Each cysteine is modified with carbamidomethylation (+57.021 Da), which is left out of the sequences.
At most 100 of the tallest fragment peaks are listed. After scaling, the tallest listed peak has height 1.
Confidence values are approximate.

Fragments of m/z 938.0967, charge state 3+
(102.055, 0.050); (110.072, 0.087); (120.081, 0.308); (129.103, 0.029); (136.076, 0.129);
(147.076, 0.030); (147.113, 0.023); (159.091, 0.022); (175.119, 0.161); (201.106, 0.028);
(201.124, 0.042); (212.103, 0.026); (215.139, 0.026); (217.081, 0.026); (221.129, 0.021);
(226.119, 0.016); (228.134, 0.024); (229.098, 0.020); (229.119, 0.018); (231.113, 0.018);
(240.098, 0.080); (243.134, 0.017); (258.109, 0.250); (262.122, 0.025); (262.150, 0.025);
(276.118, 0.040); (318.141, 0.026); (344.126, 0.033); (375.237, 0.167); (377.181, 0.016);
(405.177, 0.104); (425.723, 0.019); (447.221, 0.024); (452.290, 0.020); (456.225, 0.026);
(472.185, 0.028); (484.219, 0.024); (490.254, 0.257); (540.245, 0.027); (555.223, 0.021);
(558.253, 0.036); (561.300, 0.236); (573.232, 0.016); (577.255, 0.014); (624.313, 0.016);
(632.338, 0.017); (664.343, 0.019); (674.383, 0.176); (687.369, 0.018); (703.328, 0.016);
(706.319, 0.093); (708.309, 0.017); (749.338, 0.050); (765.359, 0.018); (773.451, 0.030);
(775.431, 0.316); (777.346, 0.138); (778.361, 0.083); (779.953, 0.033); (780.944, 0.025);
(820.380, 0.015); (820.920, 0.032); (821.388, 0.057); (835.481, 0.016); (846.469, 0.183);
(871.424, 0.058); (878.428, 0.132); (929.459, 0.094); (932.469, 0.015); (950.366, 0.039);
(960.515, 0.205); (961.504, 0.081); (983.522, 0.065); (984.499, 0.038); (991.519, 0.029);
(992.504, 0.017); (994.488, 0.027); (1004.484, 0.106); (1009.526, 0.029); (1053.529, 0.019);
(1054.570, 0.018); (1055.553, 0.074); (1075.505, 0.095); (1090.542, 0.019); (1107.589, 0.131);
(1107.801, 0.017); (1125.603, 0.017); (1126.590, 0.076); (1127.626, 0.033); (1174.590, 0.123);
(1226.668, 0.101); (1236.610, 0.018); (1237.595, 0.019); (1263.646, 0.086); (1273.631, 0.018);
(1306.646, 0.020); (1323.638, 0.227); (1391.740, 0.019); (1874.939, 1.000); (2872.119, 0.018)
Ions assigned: 175.119 y1 +R, 375.237 y3 +TV, 490.254 y4 +D, 561.300 y5 +A, 674.383 y6 +L, 775.431 y7 +T, 846.469 y8 +A, 960.515 y9 +N, 1107.589 y10 +F, 1236.610 y11 +E, 1323.638 y12 +S, 276.118 b3 +SST, 1090.542 y10-NH3, 1306.646 y12-NH3, 258.109 b3-H2O, 405.177 b4-H2O, 147.076 a2, 201.106 int(PM-CO), 201.124 int(TV), 215.139 int(TL), 217.081 int(SE), 229.098 int(PM), 344.126 int(PMD), 472.185 int(PMDQ), 573.232 int(PMDQT), 102.055 imm E, 120.081 imm F, 136.076 imm Y
Sequence: SSTFPMDQTMYTVSEFNATLADTVR
Match confidence: confident
Precursor error: -1.7 ppm
Matched intensity: 46%
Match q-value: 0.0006
From protein: Uncharacterized protein (Tb08.4A8.650, Q57UV8)
Position in protein: 56-80
Organism: Trypanosoma brucei
Neutral mass: 2811.268 Da

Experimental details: The biological source of the sample is Trypanosoma brucei. Conditions of this sample: material: cells; time: bloodstream form. The digest was prepared with trypsin. Spectra from Q Exactive. Note that fragments of known charge are reported as if singly charged.